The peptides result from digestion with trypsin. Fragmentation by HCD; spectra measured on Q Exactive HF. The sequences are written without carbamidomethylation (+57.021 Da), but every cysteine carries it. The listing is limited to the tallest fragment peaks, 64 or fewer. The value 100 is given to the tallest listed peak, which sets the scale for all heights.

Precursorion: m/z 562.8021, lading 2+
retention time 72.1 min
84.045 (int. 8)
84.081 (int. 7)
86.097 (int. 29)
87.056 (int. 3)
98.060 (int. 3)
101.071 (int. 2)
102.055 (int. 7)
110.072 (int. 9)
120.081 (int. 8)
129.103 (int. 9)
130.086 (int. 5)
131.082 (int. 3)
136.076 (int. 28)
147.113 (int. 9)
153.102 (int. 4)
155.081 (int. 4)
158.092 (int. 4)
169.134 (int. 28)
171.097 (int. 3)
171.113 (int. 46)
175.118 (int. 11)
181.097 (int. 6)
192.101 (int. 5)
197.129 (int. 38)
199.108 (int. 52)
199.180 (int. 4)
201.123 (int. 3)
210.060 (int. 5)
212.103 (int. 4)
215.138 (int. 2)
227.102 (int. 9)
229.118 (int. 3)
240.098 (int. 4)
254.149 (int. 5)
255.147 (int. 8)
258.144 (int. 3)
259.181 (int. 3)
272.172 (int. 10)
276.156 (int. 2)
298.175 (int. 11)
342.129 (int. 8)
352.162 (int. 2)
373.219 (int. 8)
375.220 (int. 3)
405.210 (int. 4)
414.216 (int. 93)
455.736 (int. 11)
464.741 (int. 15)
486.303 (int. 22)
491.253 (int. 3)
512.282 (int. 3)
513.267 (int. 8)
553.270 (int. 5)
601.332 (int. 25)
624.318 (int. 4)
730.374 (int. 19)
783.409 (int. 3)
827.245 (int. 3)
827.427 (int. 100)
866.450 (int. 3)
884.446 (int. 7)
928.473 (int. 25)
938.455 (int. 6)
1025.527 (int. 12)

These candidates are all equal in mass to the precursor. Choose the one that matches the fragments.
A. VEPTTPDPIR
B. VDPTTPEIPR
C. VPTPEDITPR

The answer is VPTPEDITPR, option C. Matched b and y fragment ions: 4 for A, 4 for B and 14 for C.

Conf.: confident
Assignments:
84.05: E-H2O immonium
86.10: L/I immonium
102.06: E immonium
158.09: y1-NH3
169.13: a2
171.11: internal PT-CO
175.12: y1
181.10: internal PT-H2O
197.13: b2
199.11: internal PT
201.12: internal DI-CO
215.14: internal IT
227.10: internal PE
229.12: internal DI
255.15: y2-NH3
272.17: y2
298.18: b3
342.13: internal PED
373.22: y3
405.21: y7-H2O^2+
414.22: y7^2+
455.74: y8-H2O^2+
464.74: y8^2+
486.30: y4
513.27: y9^2+
601.33: y5
730.37: y6
827.43: y7
928.47: y8
1025.53: y9